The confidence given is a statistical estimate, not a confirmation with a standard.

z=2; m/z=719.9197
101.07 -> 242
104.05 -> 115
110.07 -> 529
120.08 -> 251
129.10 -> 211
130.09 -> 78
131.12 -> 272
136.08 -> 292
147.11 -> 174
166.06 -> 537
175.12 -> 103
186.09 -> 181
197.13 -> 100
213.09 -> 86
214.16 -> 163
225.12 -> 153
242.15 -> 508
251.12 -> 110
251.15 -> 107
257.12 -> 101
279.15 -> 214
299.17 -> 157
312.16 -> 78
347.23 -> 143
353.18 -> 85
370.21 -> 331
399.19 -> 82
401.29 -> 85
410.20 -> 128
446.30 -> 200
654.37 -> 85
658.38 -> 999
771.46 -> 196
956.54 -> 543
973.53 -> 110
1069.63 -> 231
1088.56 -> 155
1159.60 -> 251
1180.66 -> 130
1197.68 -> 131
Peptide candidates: {"LQQLGQIPDVSLK": "99%"}
Modifications: none
Theoretical neutral mass: 1437.8191 Da
Precursor error: +4.0 ppm
Backbone bonds with an ion: 8 of 12
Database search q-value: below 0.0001
Peak assignments:
* 658.38 = y6
* 956.54 = y9
* 242.15 = b2
* 370.21 = b3
* 101.07 = Imm-Q
* 1069.63 = y10
* 129.10 = y1-H2O
* 446.30 = y4
* 771.46 = y7
* 186.09 = internal-GQ
* 147.11 = y1
* 214.16 = a2
* 299.17 = internal-QLG
* 225.12 = b2-NH3
* 347.23 = y3
* 1197.68 = y11
* 1180.66 = y11-NH3
* 257.12 = internal-QQ
* 213.09 = internal-PD
* 353.18 = b3-NH3
* 654.37 = y12-H2O(2+)
* 399.19 = internal-PDVS
* 130.09 = y1-NH3
* 312.16 = internal-PDV

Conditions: Proteins were digested with trypsin. Tandem mass spectra were obtained by HCD.